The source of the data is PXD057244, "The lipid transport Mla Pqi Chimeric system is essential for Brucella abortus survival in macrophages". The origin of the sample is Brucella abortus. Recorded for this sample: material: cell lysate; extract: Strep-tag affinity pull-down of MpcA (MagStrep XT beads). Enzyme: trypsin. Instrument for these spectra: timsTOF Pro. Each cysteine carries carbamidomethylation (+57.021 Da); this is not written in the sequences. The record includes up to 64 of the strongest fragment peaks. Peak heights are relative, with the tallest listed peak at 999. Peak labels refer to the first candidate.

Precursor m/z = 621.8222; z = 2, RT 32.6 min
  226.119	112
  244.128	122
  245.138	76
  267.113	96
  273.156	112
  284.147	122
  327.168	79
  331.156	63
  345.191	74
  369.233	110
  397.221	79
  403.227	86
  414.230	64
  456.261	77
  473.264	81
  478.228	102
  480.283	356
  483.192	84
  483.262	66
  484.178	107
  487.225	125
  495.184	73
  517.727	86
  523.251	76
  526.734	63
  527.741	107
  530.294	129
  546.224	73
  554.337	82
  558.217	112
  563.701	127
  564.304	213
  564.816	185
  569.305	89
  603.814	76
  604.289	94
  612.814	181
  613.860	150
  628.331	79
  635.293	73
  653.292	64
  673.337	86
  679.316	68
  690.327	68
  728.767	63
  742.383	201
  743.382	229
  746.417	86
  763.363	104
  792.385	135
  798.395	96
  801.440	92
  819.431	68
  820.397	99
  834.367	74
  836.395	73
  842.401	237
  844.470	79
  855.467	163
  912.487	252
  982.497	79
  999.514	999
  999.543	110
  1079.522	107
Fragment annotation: b2-H2O 226.12; b2 244.13; int(KSG) 273.16; b3 331.16; y4 480.28; b5-H2O 483.26; y10 2+ 564.30; prec-H2O 2+ 612.81; y6 742.38; b7 763.36; a8 792.39; b8 820.40; y7 855.47; y8 912.49; y9-NH3 982.50; y9 999.51; b10-NH3 1079.52
Peptide candidates:
- DKSGIFDGYIK, probability 99%
Modifications: none | Molecular formula: C57H87N13O18 | Precursor error: +0.5 ppm | Intensity explained: 43% | Source protein: D-3-phosphoglycerate dehydrogenase (serA-1, Q57BJ5) | Taxon: Brucella abortus